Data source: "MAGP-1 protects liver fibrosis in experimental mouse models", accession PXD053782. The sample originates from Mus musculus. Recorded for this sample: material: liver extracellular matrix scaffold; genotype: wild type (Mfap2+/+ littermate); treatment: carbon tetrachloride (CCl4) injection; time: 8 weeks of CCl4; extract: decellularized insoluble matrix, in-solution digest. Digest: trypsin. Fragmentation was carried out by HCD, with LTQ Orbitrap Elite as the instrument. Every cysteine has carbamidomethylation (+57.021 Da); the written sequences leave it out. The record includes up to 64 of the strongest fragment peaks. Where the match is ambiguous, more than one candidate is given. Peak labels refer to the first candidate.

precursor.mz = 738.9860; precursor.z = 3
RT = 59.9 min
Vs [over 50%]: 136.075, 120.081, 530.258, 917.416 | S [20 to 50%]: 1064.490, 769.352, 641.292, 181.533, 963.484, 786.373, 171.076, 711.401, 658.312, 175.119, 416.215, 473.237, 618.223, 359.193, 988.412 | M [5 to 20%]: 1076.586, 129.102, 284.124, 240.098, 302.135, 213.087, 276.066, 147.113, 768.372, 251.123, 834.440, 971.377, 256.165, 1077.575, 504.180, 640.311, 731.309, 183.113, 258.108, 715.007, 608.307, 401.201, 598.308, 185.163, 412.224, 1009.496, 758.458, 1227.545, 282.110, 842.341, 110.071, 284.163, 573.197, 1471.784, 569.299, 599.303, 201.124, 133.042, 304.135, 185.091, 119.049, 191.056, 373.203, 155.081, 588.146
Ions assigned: 147.11 y1; 359.19 y3; 416.22 y4; 473.24 y5; 530.26 y6; 658.31 y7; 786.37 y8; 917.42 y9; 1064.49 y10; 1227.55 y11; 504.18 b4; 618.22 b5; 731.31 b6; 988.41 b8; 129.10 y1-18; 640.31 y7-18; 641.29 y7-17; 768.37 y8-18; 769.35 y8-17; 842.34 b7-18; 971.38 b8-17; 201.12 a2; 155.08 internal-GP; 185.09 internal-PD-28; 213.09 internal-PD; 240.10 internal-EQ-18; 258.11 internal-EQ; 276.07 internal-DC; 120.08 imm(F); 133.04 imm(C(cam)); 136.08 imm(Y)
Sequence: IDCDNLEQYFMQQGGGPDK
Assignment confidence: 99%
Alternative assignments: -
Monoisotopic mass: 2213.9358 Da | Precursor mass error: +0.2 ppm | Intensity explained: 63% | From protein: ATP-dependent RNA helicase DDX1 (Ddx1, Q91VR5) | Position in protein: 517-535 | Protein's organism: Mus musculus | Stretches of unproven order: I1-D4, E7-Q8, P17-D18